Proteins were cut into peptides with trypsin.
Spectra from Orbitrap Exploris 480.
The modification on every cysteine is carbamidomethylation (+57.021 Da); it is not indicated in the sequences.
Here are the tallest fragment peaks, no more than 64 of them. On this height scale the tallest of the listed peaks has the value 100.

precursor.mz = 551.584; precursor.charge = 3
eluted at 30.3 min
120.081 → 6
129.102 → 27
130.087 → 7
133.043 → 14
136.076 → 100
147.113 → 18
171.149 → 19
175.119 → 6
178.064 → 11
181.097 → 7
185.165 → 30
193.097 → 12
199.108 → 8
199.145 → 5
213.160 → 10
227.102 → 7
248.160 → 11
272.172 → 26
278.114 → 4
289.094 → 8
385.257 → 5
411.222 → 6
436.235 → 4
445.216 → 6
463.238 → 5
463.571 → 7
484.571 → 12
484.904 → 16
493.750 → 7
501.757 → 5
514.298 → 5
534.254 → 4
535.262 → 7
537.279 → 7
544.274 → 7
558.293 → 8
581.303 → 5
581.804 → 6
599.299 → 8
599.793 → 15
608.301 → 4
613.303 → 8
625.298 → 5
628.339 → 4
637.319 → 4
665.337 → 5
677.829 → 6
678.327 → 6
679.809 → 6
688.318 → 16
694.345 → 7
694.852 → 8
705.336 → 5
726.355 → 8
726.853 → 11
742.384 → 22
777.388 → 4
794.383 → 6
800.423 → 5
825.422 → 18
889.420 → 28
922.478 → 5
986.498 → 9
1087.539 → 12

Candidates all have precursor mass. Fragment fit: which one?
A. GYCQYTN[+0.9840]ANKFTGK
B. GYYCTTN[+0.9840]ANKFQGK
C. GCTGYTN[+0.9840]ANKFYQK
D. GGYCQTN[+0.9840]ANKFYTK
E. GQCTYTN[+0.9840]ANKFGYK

Answer D: GGYCQTN[+0.9840]ANKFYTK. b and y ions matched: 1 for A, 1 for B, 1 for C, 13 for D and 1 for E.

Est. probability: 0.95
Peak identities: 120.081 is Imm-F; 129.102 is y1-H2O; 130.087 is y1-NH3; 133.043 is Imm-C(cam); 136.076 is Imm-Y; 147.113 is y1; 248.160 is y2; 278.114 is b3; 411.222 is y3; 436.235 is y7(2+); 493.750 is y8(2+); 535.262 is y9-H2O(2+); 544.274 is y9(2+); 558.293 is y4; 599.299 is y10-H2O(2+); 599.793 is y10-NH3(2+); 608.301 is y10(2+); 679.809 is y11-NH3(2+); 688.318 is y11(2+); 800.423 is y6; 986.498 is y8; 1087.539 is y9